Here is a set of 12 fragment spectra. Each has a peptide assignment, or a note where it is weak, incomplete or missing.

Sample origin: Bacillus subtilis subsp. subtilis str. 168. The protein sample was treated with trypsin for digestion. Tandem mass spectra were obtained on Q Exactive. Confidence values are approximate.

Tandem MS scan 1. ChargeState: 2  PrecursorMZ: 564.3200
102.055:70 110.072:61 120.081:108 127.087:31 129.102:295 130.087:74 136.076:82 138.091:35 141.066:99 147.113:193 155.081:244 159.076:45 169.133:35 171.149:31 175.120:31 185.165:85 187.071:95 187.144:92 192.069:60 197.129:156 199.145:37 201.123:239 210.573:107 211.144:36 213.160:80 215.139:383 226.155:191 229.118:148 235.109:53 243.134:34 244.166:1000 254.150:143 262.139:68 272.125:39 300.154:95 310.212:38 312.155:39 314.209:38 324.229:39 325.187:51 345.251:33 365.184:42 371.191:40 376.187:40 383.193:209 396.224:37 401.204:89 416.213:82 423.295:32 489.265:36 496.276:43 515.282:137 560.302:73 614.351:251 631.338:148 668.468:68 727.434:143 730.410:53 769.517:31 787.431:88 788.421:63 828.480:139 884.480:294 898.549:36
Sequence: ADLTIVVGDPK (0.99)
Chemical formula: C50H86N12O17
Calculated mass: 1126.6234 Da
Backbone bonds with an ion: 8 of 10
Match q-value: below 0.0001
Neutral mass: 1126.625 Da
Labelled peaks:
102.055:70 [?] 110.072:61 [?] 120.081:108 [?] 127.087:31 [?] 129.102:295 [y1-H2O] 130.087:74 [y1-NH3] 136.076:82 [?] 138.091:35 [?] 141.066:99 [?] 147.113:193 [y1] 155.081:244 [?] 159.076:45 [a2] 169.133:35 [?] 171.149:31 [internal-VV-CO] 175.120:31 [?] 185.165:85 [internal-IV-CO] 187.071:95 [b2] 187.144:92 [internal-LT-CO] 192.069:60 [?] 197.129:156 [internal-LT-H2O] 199.145:37 [internal-VV] 201.123:239 [internal-DL-CO] 210.573:107 [?] 211.144:36 [?] 213.160:80 [internal-IV] 215.139:383 [internal-LT] 226.155:191 [y2-H2O] 229.118:148 [internal-DL] 235.109:53 [?] 243.134:34 [?] 244.166:1000 [y2] 254.150:143 [?] 262.139:68 [?] 272.125:39 [internal-VGD] 300.154:95 [b3] 310.212:38 [?] 312.155:39 [?] 314.209:38 [internal-TIV] 324.229:39 [?] 325.187:51 [?] 345.251:33 [?] 365.184:42 [?] 371.191:40 [internal-VVGD] 376.187:40 [?] 383.193:209 [b4-H2O] 396.224:37 [?] 401.204:89 [b4] 416.213:82 [y4] 423.295:32 [?] 489.265:36 [?] 496.276:43 [b5-H2O] 515.282:137 [y5] 560.302:73 [?] 614.351:251 [y6] 631.338:148 [?] 668.468:68 [?] 727.434:143 [y7] 730.410:53 [?] 769.517:31 [?] 787.431:88 [?] 788.421:63 [?] 828.480:139 [y8] 884.480:294 [b9] 898.549:36 [?]

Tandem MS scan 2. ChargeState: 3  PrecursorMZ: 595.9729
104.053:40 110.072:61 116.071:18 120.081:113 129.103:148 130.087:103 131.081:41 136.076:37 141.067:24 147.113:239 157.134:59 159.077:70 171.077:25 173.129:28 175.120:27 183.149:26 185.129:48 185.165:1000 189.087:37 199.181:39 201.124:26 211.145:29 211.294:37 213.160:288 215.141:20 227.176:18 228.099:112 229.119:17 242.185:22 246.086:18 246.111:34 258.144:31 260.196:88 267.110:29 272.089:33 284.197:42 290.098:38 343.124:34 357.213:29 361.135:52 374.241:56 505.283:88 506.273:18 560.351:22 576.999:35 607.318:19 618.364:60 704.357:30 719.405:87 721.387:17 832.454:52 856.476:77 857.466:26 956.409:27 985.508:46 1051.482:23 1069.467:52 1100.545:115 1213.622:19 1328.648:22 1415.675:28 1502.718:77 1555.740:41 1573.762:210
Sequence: VIASSDLDEHTIMNLK (0.99)
Chemical formula: C76H128N20O27S
Calculated mass: 1784.8978 Da
Backbone bonds with an ion: 14 of 15
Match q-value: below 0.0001
Neutral mass: 1784.897 Da
Labelled peaks:
104.053:40 [imm(M)] 110.072:61 [imm(H)] 116.071:18 [?] 120.081:113 [?] 129.103:148 [y1-H2O] 130.087:103 [y1-NH3] 131.081:41 [internal-AS-CO] 136.076:37 [?] 141.067:24 [internal-AS-H2O] 147.113:239 [y1] 157.134:59 [internal-IA-CO] 159.077:70 [internal-AS] 171.077:25 [?] 173.129:28 [?] 175.120:27 [?] 183.149:26 [?] 185.129:48 [internal-IA] 185.165:1000 [a2] 189.087:37 [?] 199.181:39 [?] 201.124:26 [internal-DL-CO] 211.145:29 [?] 211.294:37 [?] 213.160:288 [b2] 215.141:20 [internal-TI] 227.176:18 [?] 228.099:112 [?] 229.119:17 [internal-DL] 242.185:22 [y2-H2O] 246.086:18 [?] 246.111:34 [?] 258.144:31 [?] 260.196:88 [y2] 267.110:29 [internal-EH] 272.089:33 [internal-SSD-H2O] 284.197:42 [b3] 290.098:38 [internal-SSD] 343.124:34 [?] 357.213:29 [y3-NH3] 361.135:52 [internal-ASSD] 374.241:56 [y3] 505.283:88 [y4] 506.273:18 [?] 560.351:22 [?] 576.999:35 [?] 607.318:19 [y10++] 618.364:60 [y5] 704.357:30 [?] 719.405:87 [y6] 721.387:17 [?] 832.454:52 [?] 856.476:77 [y7] 857.466:26 [?] 956.409:27 [?] 985.508:46 [y8] 1051.482:23 [?] 1069.467:52 [?] 1100.545:115 [y9] 1213.622:19 [y10] 1328.648:22 [y11] 1415.675:28 [y12] 1502.718:77 [y13] 1555.740:41 [y14-H2O] 1573.762:210 [y14]

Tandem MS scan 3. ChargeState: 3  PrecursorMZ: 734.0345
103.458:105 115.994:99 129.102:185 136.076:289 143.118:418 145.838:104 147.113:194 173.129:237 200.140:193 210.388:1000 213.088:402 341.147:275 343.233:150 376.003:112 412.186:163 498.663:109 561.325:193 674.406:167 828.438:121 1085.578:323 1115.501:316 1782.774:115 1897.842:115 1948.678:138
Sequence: AVYQDHASTAAPDQALLDSVK (0.60)
Neutral mass: 2199.082 Da
Labelled peaks:
103.458:105 [?] 115.994:99 [?] 129.102:185 [y1-H2O] 136.076:289 [imm(Y)] 143.118:418 [a2] 145.838:104 [?] 147.113:194 [y1] 173.129:237 [?] 200.140:193 [?] 210.388:1000 [?] 213.088:402 [?] 341.147:275 [internal-PDQ] 343.233:150 [?] 376.003:112 [?] 412.186:163 [?] 498.663:109 [?] 561.325:193 [y5] 674.406:167 [y6] 828.438:121 [?] 1085.578:323 [y10] 1115.501:316 [b11] 1782.774:115 [?] 1897.842:115 [?] 1948.678:138 [?]

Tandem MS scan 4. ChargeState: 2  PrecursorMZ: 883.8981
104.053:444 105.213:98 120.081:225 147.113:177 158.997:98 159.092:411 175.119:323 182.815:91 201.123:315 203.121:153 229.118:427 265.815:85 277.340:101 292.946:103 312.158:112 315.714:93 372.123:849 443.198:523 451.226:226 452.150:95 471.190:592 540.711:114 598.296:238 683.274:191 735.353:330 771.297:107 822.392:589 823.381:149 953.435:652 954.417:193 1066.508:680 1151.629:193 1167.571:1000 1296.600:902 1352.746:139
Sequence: [Gln->pyro-Glu]-QEMVETLMSHFFER (0.99)
Chemical formula: C78H115N19O24S2
Calculated mass: 1765.7804 Da
Backbone bonds with an ion: 10 of 13
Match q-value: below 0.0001
Neutral mass: 1765.782 Da
Labelled peaks:
104.053:444 [imm(M)] 105.213:98 [?] 120.081:225 [imm(F)] 147.113:177 [?] 158.997:98 [?] 159.092:411 [?] 175.119:323 [y1] 182.815:91 [?] 201.123:315 [internal-VE-CO] 203.121:153 [?] 229.118:427 [internal-VE] 265.815:85 [?] 277.340:101 [?] 292.946:103 [?] 312.158:112 [?] 315.714:93 [?] 372.123:849 [b3] 443.198:523 [a4] 451.226:226 [y3] 452.150:95 [?] 471.190:592 [b4] 540.711:114 [?] 598.296:238 [y4] 683.274:191 [b6-H2O] 735.353:330 [y5] 771.297:107 [?] 822.392:589 [y6] 823.381:149 [?] 953.435:652 [y7] 954.417:193 [?] 1066.508:680 [y8] 1151.629:193 [?] 1167.571:1000 [y9] 1296.600:902 [y10] 1352.746:139 [?]

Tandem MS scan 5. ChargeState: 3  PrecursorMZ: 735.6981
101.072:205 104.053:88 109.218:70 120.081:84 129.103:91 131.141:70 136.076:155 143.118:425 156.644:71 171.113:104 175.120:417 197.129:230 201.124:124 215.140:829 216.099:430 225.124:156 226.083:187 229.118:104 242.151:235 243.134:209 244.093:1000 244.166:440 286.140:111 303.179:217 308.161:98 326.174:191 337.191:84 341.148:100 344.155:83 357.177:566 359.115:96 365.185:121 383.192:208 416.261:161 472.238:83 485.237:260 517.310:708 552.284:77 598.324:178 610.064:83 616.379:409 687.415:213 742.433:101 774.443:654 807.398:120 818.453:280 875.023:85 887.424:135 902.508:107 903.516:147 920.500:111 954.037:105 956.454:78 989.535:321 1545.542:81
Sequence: NELQLLDDQM[Oxidation]SQSAVTLQR (0.99)
Chemical formula: C90H153N27O35S
Calculated mass: 2204.0743 Da
Backbone bonds with an ion: 13 of 18
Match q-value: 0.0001
Neutral mass: 2204.072 Da
Labelled peaks:
101.072:205 [imm(Q)] 104.053:88 [imm(M)] 109.218:70 [?] 120.081:84 [?] 129.103:91 [?] 131.141:70 [?] 136.076:155 [?] 143.118:425 [internal-AV-CO] 156.644:71 [?] 171.113:104 [internal-AV] 175.120:417 [y1] 197.129:230 [internal-TL-H2O] 201.124:124 [internal-VT] 215.140:829 [internal-TL] 216.099:430 [a2] 225.124:156 [internal-EL-H2O] 226.083:187 [b2-H2O] 229.118:104 [internal-LD] 242.151:235 [internal-LQ] 243.134:209 [internal-EL] 244.093:1000 [b2] 244.166:440 [?] 286.140:111 [?] 303.179:217 [y2] 308.161:98 [?] 326.174:191 [?] 337.191:84 [?] 341.148:100 [?] 344.155:83 [?] 357.177:566 [b3] 359.115:96 [?] 365.185:121 [?] 383.192:208 [?] 416.261:161 [y3] 472.238:83 [?] 485.237:260 [b4] 517.310:708 [y4] 552.284:77 [?] 598.324:178 [b5] 610.064:83 [?] 616.379:409 [y5] 687.415:213 [y6] 742.433:101 [?] 774.443:654 [y7] 807.398:120 [?] 818.453:280 [?] 875.023:85 [?] 887.424:135 [?] 902.508:107 [y8] 903.516:147 [?] 920.500:111 [?] 954.037:105 [?] 956.454:78 [?] 989.535:321 [y9] 1545.542:81 [?]

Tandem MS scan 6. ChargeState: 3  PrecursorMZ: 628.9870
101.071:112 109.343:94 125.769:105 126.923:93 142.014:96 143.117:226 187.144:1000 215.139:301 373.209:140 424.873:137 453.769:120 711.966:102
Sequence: TLASQGAHIAAVDYNPEK (0.60)
Neutral mass: 1883.939 Da
Labelled peaks:
101.071:112 [imm(Q)] 109.343:94 [?] 125.769:105 [?] 126.923:93 [?] 142.014:96 [?] 143.117:226 [?] 187.144:1000 [a2] 215.139:301 [b2] 373.209:140 [b4] 424.873:137 [?] 453.769:120 [?] 711.966:102 [?]

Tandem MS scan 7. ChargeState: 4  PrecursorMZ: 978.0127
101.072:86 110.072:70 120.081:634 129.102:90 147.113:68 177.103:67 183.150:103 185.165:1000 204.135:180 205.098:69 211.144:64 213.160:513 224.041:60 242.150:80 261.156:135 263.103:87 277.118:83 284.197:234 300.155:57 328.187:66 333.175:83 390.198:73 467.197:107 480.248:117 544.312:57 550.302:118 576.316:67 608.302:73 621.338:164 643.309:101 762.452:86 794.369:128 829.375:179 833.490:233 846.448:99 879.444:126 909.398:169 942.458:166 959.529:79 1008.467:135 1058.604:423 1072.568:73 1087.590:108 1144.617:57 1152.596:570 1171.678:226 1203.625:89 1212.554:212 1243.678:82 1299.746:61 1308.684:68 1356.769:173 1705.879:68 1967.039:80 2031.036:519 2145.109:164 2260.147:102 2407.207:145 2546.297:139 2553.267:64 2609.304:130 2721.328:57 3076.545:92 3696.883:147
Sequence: VIALDLHAPQIQGFFDIPIDHLM[Oxidation]GVPILGEYFEGK (0.99)
Chemical formula: C184H278N42O50S
Calculated mass: 3908.0223 Da
Backbone bonds with an ion: 20 of 34
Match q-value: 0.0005
Neutral mass: 3908.022 Da
Labelled peaks:
101.072:86 [imm(Q)] 110.072:70 [imm(H)] 120.081:634 [imm(F)] 129.102:90 [y1-H2O] 147.113:68 [y1] 177.103:67 [internal-GF-CO] 183.150:103 [internal-IP-CO] 185.165:1000 [a2] 204.135:180 [y2] 205.098:69 [internal-GF] 211.144:64 [internal-IP] 213.160:513 [b2] 224.041:60 [?] 242.150:80 [internal-QI] 261.156:135 [?] 263.103:87 [internal-FD] 277.118:83 [internal-FE] 284.197:234 [b3] 300.155:57 [internal-ALD] 328.187:66 [?] 333.175:83 [y3] 390.198:73 [?] 467.197:107 [internal-GFFD] 480.248:117 [y4] 544.312:57 [?] 550.302:118 [?] 576.316:67 [internal-PIDHL] 608.302:73 [?] 621.338:164 [?] 643.309:101 [y5] 762.452:86 [b7] 794.369:128 [?] 829.375:179 [y7] 833.490:233 [b8] 846.448:99 [?] 879.444:126 [?] 909.398:169 [?] 942.458:166 [y8] 959.529:79 [?] 1008.467:135 [?] 1058.604:423 [b10] 1072.568:73 [y19++] 1087.590:108 [?] 1144.617:57 [?] 1152.596:570 [y10] 1171.678:226 [b11] 1203.625:89 [?] 1212.554:212 [?] 1243.678:82 [?] 1299.746:61 [b12] 1308.684:68 [y12] 1356.769:173 [b13] 1705.879:68 [y15] 1967.039:80 [y18-CH4SO] 2031.036:519 [y18] 2145.109:164 [?] 2260.147:102 [?] 2407.207:145 [?] 2546.297:139 [y23-CH4SO] 2553.267:64 [y22] 2609.304:130 [?] 2721.328:57 [y24-NH3] 3076.545:92 [y27] 3696.883:147 [y33]

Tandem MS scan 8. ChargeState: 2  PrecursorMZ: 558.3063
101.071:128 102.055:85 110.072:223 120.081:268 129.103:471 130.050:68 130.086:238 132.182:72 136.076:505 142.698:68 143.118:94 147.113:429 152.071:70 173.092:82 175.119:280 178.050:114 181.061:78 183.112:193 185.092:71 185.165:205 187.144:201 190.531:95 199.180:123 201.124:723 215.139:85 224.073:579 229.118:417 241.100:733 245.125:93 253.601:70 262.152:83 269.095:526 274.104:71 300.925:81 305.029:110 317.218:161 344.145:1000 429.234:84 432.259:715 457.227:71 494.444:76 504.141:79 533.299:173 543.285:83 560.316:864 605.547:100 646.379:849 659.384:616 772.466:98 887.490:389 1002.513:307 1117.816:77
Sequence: LDDLVQGLSR (0.99)
Chemical formula: C47H82N14O17
Calculated mass: 1114.5982 Da
Backbone bonds with an ion: 8 of 9
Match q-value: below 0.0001
Neutral mass: 1114.598 Da
Labelled peaks:
101.071:128 [imm(Q)] 102.055:85 [?] 110.072:223 [?] 120.081:268 [?] 129.103:471 [?] 130.050:68 [?] 130.086:238 [?] 132.182:72 [?] 136.076:505 [?] 142.698:68 [?] 143.118:94 [?] 147.113:429 [?] 152.071:70 [?] 173.092:82 [?] 175.119:280 [y1] 178.050:114 [?] 181.061:78 [?] 183.112:193 [?] 185.092:71 [?] 185.165:205 [?] 187.144:201 [?] 190.531:95 [?] 199.180:123 [?] 201.124:723 [a2] 215.139:85 [?] 224.073:579 [?] 229.118:417 [b2] 241.100:733 [?] 245.125:93 [y2-NH3] 253.601:70 [?] 262.152:83 [y2] 269.095:526 [?] 274.104:71 [?] 300.925:81 [?] 305.029:110 [?] 317.218:161 [?] 344.145:1000 [b3] 429.234:84 [a4] 432.259:715 [y4] 457.227:71 [b4] 494.444:76 [?] 504.141:79 [?] 533.299:173 [?] 543.285:83 [y5-NH3] 560.316:864 [y5] 605.547:100 [?] 646.379:849 [?] 659.384:616 [y6] 772.466:98 [y7] 887.490:389 [y8] 1002.513:307 [y9] 1117.816:77 [?]

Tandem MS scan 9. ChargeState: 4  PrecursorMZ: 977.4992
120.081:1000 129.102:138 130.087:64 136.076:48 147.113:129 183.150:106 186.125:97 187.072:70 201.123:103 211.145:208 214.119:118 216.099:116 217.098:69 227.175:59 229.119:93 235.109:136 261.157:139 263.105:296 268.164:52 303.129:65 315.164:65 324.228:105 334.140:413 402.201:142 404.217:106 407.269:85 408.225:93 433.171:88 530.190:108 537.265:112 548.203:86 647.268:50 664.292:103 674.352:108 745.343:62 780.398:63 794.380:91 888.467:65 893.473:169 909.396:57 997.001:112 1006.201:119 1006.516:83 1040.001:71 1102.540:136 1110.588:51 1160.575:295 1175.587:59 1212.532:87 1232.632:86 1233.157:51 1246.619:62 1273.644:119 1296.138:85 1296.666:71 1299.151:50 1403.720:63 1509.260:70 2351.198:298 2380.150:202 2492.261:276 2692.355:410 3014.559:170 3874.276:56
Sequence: FDSTNVVEPLLTVITSIGHDHMNILGNTIEEIAGEK (0.90)
Chemical formula: C171H276N44O58S
Calculated mass: 3905.9721 Da
Backbone bonds with an ion: 11 of 35
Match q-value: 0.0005
Neutral mass: 3905.968 Da
Labelled peaks:
120.081:1000 [imm(F)] 129.102:138 [y1-H2O] 130.087:64 [y1-NH3] 136.076:48 [?] 147.113:129 [y1] 183.150:106 [internal-PL-CO] 186.125:97 [internal-NV-CO] 187.072:70 [internal-GE] 201.123:103 [internal-TV] 211.145:208 [internal-PL] 214.119:118 [internal-NV] 216.099:116 [internal-TN] 217.098:69 [?] 227.175:59 [internal-LL] 229.119:93 [internal-VE] 235.109:136 [a2] 261.157:139 [?] 263.105:296 [b2] 268.164:52 [?] 303.129:65 [internal-STN] 315.164:65 [y3-H2O] 324.228:105 [internal-PLL] 334.140:413 [?] 402.201:142 [?] 404.217:106 [y4] 407.269:85 [?] 408.225:93 [?] 433.171:88 [b4-H2O] 530.190:108 [?] 537.265:112 [?] 548.203:86 [b5-NH3] 647.268:50 [b6-NH3] 664.292:103 [b6] 674.352:108 [?] 745.343:62 [b7-H2O] 780.398:63 [?] 794.380:91 [?] 888.467:65 [y8] 893.473:169 [?] 909.396:57 [?] 997.001:112 [?] 1006.201:119 [?] 1006.516:83 [?] 1040.001:71 [?] 1102.540:136 [b10] 1110.588:51 [?] 1160.575:295 [y11] 1175.587:59 [?] 1212.532:87 [?] 1232.632:86 [?] 1233.157:51 [?] 1246.619:62 [y23++] 1273.644:119 [y12] 1296.138:85 [y24++] 1296.666:71 [?] 1299.151:50 [?] 1403.720:63 [?] 1509.260:70 [?] 2351.198:298 [?] 2380.150:202 [?] 2492.261:276 [y23] 2692.355:410 [y25] 3014.559:170 [?] 3874.276:56 [?]

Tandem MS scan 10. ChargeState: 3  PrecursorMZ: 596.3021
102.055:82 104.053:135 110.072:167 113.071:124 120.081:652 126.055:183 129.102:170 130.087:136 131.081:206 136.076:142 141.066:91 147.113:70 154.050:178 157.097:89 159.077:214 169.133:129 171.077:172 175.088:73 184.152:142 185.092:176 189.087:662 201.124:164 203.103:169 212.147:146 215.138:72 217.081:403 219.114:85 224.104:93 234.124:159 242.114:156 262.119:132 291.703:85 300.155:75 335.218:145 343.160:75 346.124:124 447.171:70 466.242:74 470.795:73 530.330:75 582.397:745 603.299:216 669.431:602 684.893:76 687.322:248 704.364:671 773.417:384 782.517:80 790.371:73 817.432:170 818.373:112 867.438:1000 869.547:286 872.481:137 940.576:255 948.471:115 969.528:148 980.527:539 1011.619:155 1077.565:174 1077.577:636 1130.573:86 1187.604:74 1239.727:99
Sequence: WRTENMPVNEEILR (0.90)
Chemical formula: C77H123N23O24S
Calculated mass: 1785.8832 Da
Backbone bonds with an ion: 5 of 13
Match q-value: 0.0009
Neutral mass: 1785.884 Da
Labelled peaks:
102.055:82 [imm(E)] 104.053:135 [imm(M)] 110.072:167 [?] 113.071:124 [?] 120.081:652 [?] 126.055:183 [?] 129.102:170 [?] 130.087:136 [?] 131.081:206 [?] 136.076:142 [?] 141.066:91 [?] 147.113:70 [?] 154.050:178 [?] 157.097:89 [?] 159.077:214 [?] 169.133:129 [?] 171.077:172 [?] 175.088:73 [?] 184.152:142 [?] 185.092:176 [?] 189.087:662 [?] 201.124:164 [?] 203.103:169 [?] 212.147:146 [?] 215.138:72 [?] 217.081:403 [?] 219.114:85 [?] 224.104:93 [?] 234.124:159 [?] 242.114:156 [?] 262.119:132 [?] 291.703:85 [?] 300.155:75 [?] 335.218:145 [?] 343.160:75 [?] 346.124:124 [?] 447.171:70 [?] 466.242:74 [?] 470.795:73 [?] 530.330:75 [y4] 582.397:745 [?] 603.299:216 [?] 669.431:602 [?] 684.893:76 [?] 687.322:248 [b5] 704.364:671 [?] 773.417:384 [y6] 782.517:80 [?] 790.371:73 [a6] 817.432:170 [?] 818.373:112 [b6] 867.438:1000 [?] 869.547:286 [?] 872.481:137 [y7] 940.576:255 [?] 948.471:115 [?] 969.528:148 [y8] 980.527:539 [?] 1011.619:155 [?] 1077.565:174 [?] 1077.577:636 [?] 1130.573:86 [?] 1187.604:74 [?] 1239.727:99 [?]

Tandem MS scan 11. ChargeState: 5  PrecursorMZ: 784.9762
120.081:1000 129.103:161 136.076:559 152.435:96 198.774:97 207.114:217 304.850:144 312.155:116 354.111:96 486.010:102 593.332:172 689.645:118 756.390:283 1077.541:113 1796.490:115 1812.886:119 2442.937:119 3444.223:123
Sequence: KAYDEYEFAVVYHSIHNFC[+71.0371]TIELSSFYLDFAK (0.60)
Neutral mass: 3919.845 Da
Labelled peaks:
120.081:1000 [imm(F)] 129.103:161 [y1-H2O] 136.076:559 [imm(Y)] 152.435:96 [?] 198.774:97 [?] 207.114:217 [?] 304.850:144 [?] 312.155:116 [?] 354.111:96 [?] 486.010:102 [?] 593.332:172 [y5] 689.645:118 [b17+++] 756.390:283 [y6] 1077.541:113 [y9] 1796.490:115 [?] 1812.886:119 [?] 2442.937:119 [?] 3444.223:123 [?]

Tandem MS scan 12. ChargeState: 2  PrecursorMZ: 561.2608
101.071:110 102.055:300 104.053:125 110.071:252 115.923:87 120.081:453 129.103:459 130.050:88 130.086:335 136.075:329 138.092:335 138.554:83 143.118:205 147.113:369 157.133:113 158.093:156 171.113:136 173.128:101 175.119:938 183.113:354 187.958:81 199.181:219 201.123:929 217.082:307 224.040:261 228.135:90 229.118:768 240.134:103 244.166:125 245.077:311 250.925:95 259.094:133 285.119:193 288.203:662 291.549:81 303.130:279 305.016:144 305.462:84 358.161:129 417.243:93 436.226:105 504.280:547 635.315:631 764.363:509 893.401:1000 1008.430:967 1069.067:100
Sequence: LDEEMSEIR (0.99)
Chemical formula: C45H76N12O19S
Calculated mass: 1120.5070 Da
Backbone bonds with an ion: 8 of 8
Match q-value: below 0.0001
Neutral mass: 1120.507 Da
Labelled peaks:
101.071:110 [?] 102.055:300 [imm(E)] 104.053:125 [imm(M)] 110.071:252 [?] 115.923:87 [?] 120.081:453 [?] 129.103:459 [?] 130.050:88 [?] 130.086:335 [?] 136.075:329 [?] 138.092:335 [?] 138.554:83 [?] 143.118:205 [?] 147.113:369 [?] 157.133:113 [?] 158.093:156 [y1-NH3] 171.113:136 [?] 173.128:101 [?] 175.119:938 [y1] 183.113:354 [?] 187.958:81 [?] 199.181:219 [?] 201.123:929 [a2] 217.082:307 [internal-SE] 224.040:261 [?] 228.135:90 [?] 229.118:768 [b2] 240.134:103 [?] 244.166:125 [?] 245.077:311 [internal-DE] 250.925:95 [?] 259.094:133 [internal-EE] 285.119:193 [?] 288.203:662 [y2] 291.549:81 [?] 303.130:279 [?] 305.016:144 [?] 305.462:84 [?] 358.161:129 [b3] 417.243:93 [y3] 436.226:105 [?] 504.280:547 [y4] 635.315:631 [y5] 764.363:509 [y6] 893.401:1000 [y7] 1008.430:967 [y8] 1069.067:100 [?]